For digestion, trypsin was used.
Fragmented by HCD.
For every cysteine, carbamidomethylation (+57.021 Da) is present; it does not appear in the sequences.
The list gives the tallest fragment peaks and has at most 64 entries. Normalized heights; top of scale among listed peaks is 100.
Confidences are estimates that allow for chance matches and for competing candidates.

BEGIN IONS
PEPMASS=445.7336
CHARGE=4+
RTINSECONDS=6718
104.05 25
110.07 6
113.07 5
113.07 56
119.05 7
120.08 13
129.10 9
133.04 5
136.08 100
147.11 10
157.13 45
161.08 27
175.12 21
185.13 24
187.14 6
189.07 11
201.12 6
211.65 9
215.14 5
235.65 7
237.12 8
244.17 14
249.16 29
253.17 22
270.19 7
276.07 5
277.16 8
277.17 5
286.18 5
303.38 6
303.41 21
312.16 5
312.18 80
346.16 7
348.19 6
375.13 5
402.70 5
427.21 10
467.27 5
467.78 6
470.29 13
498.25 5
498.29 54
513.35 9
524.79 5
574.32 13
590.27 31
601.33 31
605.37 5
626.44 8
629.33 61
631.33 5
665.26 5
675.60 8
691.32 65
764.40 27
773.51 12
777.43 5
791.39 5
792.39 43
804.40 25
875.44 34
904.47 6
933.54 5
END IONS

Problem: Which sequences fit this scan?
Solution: IRPMMYIALTYDHR (prob. 99%)

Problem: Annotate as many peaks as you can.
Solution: 175.12: y1, 312.18: y2, 427.21: y3, 590.27: y4, 691.32: y5, 346.16: y5++, 804.40: y6, 402.70: y6++, 875.44: y7, 270.19: b2, 498.29: b4, 629.33: b5, 792.39: b6, 253.17: b2-NH3, 470.29: a4, 601.33: a5, 764.40: a6, 157.13: internal IA-CO, 185.13: internal IA, 187.14: internal LT-CO, 215.14: internal LT, 249.16: internal YI-CO, 277.16: internal YI, 286.18: internal ALT, 348.19: internal YIA, 104.05: immonium M, 110.07: immonium H, 136.08: immonium Y
Probable second peptide in the scan: GMVDCFIRIPK, charge 3, m/z 445.90; its peaks: 147.11: y1, 189.07: b2, 244.17: y2, 513.35: y4, 626.44: y5, 773.51: y6, 933.54: y7